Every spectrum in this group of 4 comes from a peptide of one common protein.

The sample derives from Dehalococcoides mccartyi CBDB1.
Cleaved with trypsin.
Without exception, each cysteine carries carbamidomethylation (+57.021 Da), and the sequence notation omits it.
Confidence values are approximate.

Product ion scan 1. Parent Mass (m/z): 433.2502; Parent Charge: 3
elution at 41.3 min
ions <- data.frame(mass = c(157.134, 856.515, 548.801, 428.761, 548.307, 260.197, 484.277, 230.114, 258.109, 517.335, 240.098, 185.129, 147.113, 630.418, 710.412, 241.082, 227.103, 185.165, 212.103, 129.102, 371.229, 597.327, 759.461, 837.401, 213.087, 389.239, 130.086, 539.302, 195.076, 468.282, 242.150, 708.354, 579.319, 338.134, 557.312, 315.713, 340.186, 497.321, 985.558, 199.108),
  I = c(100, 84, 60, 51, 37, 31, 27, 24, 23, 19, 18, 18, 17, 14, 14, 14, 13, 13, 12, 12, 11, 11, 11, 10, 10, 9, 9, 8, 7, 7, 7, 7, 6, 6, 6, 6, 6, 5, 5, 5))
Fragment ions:
mz,ion
147.113,y1 +K
260.197,y2 +I
389.239,y3 +E
517.335,y4 +K
630.418,y5 +I
315.713,y5^2
759.461,y6 +E
856.515,y7 +P
428.761,y7^2
985.558,y8 +E
557.312,y9^2 +Q
185.129,b2 +AL
129.102,y1-H2O
130.086,y1-NH3
371.229,y3-H2O
484.277,y8-H2O^2
548.307,y9-H2O^2
548.801,y9-NH3^2
157.134,a2
199.108,internal EP-CO
227.103,internal EP
230.114,internal QE-CO
240.098,internal QE-H2O
242.150,internal LQ
258.109,internal QE
340.186,internal PEI
468.282,internal PEIK
597.327,internal PEIKE
710.412,internal PEIKEI
Matches:
1) ALQEPEIKEIK - 0.99

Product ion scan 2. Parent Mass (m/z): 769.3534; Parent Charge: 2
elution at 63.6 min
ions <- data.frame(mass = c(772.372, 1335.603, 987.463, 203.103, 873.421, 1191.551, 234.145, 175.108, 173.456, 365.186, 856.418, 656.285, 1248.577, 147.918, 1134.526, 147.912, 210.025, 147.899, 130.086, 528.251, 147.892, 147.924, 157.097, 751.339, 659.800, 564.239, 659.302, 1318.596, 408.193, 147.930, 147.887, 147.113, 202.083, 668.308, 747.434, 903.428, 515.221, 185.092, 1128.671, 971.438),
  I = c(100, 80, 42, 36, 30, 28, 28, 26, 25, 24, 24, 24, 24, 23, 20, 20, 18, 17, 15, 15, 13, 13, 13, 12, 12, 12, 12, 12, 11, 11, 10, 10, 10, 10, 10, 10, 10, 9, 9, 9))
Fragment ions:
mz,ion
147.113,y1 +K
234.145,y2 +S
365.186,y3 +M
528.251,y4 +Y
772.372,y6 +PF
873.421,y7 +T
987.463,y8 +N
1134.526,y9 +F
1191.551,y10 +G
1248.577,y11 +G
1335.603,y12 +S
668.308,y12^2
203.103,b2 +TT
130.086,y1-NH3
659.302,y12-H2O^2
659.800,y12-NH3^2
185.092,b2-H2O
175.108,a2
202.083,internal SGG
408.193,internal PFY
Matches:
1) TTSGGFNTPFYMSK - 0.99

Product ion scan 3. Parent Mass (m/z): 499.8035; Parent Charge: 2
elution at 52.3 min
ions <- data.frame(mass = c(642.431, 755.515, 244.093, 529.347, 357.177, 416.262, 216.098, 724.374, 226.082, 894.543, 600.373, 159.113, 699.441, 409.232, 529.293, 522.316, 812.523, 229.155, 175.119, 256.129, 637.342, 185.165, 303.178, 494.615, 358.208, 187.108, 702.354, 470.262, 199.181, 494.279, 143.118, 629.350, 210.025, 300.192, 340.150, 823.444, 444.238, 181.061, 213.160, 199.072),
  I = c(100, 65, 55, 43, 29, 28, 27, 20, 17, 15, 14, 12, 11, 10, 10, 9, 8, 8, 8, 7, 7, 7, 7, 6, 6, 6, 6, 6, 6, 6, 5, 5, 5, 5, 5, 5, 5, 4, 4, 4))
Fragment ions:
mz,ion
175.119,y1 +R
303.178,y2 +Q
416.262,y3 +I
529.347,y4 +I
642.431,y5 +L
755.515,y6 +I
244.093,b2 +NE
357.177,b3 +I
470.262,b4 +L
226.082,b2-H2O
340.150,b3-NH3
216.098,a2
Matches:
1) NEILIIQR - 0.99
Probably co-isolated: SVIVVGPSLK (2+), giving b2 187.108, b3 300.192, y6 600.373, y7 699.441, y8 812.523

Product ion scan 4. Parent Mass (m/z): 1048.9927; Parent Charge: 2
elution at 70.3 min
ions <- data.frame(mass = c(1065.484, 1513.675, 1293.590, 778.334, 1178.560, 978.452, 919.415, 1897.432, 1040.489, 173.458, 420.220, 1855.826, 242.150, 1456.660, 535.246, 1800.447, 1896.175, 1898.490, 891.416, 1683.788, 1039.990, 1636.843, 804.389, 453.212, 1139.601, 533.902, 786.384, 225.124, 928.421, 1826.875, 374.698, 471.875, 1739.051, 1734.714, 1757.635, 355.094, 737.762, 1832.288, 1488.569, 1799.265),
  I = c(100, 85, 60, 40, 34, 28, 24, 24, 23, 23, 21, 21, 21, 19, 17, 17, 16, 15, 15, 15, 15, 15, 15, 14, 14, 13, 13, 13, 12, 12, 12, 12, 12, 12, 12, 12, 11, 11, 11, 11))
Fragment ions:
mz,ion
420.220,y4
535.246,y5 +D
778.334,y7 +NE
891.416,y8 +I
978.452,y9 +S
1065.484,y10 +S
1178.560,y11 +I
1293.590,y12 +D
1456.660,y13 +Y
1513.675,y14 +G
1683.788,y16 +GL
1855.826,y18 +GD
928.421,y18^2
242.150,b2 +LQ
804.389,b8
919.415,b9 +D
225.124,b2-NH3
453.212,b5-H2O
786.384,b8-H2O
1039.990,precursor-H2O^2
1040.489,precursor-NH3^2
Matches:
1) LQGDGLGYDISSINEDGSTR - 0.99

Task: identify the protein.
Protein NO VEIN C-terminal domain-containing protein (cbdbA1489, A0A916KNB6).

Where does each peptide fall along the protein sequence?
NEILIIQR (49-56), ALQEPEIKEIK (96-106), LQGDGLGYDISSINEDGSTR (163-182), TTSGGFNTPFYMSK (188-201).

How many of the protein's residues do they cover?
Residues covered: 53; residues in the protein: 255; coverage: 21%.